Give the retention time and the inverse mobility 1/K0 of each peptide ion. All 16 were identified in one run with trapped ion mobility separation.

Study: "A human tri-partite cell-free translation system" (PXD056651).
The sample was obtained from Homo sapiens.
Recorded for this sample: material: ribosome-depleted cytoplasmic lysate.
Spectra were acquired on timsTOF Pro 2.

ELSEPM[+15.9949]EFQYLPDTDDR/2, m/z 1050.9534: 74.6 min, 1/K0 1.172
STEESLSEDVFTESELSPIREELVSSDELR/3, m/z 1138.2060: 100.1 min, 1/K0 1.139
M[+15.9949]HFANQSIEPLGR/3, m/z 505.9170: 41.3 min, 1/K0 0.797
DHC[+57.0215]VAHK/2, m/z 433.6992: 0.8 min, 1/K0 0.741
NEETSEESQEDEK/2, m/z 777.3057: 9.1 min, 1/K0 0.967
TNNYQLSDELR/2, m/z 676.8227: 46.1 min, 1/K0 0.948
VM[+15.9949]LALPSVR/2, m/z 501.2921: 67.8 min, 1/K0 0.832
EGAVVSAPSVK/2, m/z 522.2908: 34.7 min, 1/K0 0.848
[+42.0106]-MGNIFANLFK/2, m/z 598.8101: 106.3 min, 1/K0 0.933
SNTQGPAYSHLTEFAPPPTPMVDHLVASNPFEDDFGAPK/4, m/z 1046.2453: 103.6 min, 1/K0 1.008
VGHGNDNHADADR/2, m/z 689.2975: 6.4 min, 1/K0 0.927
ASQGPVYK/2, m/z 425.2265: 13.1 min, 1/K0 0.751
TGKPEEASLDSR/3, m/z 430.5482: 14.4 min, 1/K0 0.740
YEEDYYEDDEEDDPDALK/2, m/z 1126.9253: 52.3 min, 1/K0 1.192
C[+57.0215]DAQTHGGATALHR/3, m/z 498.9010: 10.3 min, 1/K0 0.804
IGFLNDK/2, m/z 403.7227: 47.5 min, 1/K0 0.742